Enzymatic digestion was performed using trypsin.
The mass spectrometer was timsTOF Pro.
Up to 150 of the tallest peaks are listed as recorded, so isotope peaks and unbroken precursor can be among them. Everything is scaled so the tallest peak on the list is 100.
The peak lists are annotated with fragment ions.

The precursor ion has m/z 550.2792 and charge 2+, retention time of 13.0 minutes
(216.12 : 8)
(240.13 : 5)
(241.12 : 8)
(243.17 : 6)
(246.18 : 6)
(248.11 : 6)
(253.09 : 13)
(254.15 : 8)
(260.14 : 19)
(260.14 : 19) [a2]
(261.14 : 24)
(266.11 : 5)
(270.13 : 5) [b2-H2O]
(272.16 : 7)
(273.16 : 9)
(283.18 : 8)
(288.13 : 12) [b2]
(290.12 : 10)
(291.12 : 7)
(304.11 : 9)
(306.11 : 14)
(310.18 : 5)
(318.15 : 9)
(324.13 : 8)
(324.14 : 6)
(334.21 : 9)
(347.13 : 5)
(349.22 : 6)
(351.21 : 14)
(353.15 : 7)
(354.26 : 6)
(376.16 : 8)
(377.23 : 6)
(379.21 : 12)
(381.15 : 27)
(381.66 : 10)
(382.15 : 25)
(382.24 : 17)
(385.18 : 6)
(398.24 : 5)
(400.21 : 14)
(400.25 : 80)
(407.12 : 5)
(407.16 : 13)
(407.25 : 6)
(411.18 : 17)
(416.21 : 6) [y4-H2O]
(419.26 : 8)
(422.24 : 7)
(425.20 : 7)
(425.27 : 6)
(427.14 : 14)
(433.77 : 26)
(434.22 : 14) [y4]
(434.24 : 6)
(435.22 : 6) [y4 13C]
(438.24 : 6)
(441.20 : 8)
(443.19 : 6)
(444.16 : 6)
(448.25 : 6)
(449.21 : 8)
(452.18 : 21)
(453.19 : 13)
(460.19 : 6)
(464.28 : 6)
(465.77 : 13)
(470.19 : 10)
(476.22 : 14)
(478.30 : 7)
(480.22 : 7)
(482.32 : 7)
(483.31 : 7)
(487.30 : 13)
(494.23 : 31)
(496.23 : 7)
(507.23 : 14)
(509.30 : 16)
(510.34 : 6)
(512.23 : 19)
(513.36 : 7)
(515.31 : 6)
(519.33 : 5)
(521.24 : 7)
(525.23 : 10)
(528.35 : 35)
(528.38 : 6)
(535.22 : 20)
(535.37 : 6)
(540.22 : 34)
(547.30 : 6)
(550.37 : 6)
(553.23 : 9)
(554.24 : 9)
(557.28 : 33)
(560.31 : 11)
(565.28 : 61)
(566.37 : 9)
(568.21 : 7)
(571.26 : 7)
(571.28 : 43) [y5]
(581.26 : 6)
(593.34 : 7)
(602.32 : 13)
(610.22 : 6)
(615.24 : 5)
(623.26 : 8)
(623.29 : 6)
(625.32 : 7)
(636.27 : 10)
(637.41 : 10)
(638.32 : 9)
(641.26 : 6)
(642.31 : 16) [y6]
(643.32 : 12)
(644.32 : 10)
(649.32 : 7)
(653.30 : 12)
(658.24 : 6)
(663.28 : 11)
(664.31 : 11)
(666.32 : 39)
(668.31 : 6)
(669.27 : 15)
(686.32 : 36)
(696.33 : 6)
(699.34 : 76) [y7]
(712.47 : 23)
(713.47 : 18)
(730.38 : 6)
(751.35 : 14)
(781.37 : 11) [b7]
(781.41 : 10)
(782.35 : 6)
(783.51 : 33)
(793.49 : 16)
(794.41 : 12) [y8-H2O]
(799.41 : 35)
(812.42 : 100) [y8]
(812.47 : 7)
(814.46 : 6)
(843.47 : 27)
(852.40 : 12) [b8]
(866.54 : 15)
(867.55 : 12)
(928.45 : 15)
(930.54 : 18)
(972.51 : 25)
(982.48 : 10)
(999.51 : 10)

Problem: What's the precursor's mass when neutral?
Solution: The calculation (m/z − 1.00728) × 2 returns 1098.544 Da.

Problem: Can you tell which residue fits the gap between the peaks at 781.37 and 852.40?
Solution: The peaks are 71.03 apart, matching alanine (A) with residue mass 71.04.

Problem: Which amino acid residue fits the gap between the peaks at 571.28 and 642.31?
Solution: For a gap of 71.03, the match is alanine (A), with residue mass 71.04.

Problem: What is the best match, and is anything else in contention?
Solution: TWIGAHDATK [almost certain]
Further peaks fit a co-eluting peptide: AVM[+15.9949]AAIKPGVK (2+, m/z 550.83): b3 318.15, y4 400.25, y5 528.35, y7 712.47, y8 783.51, y9 930.54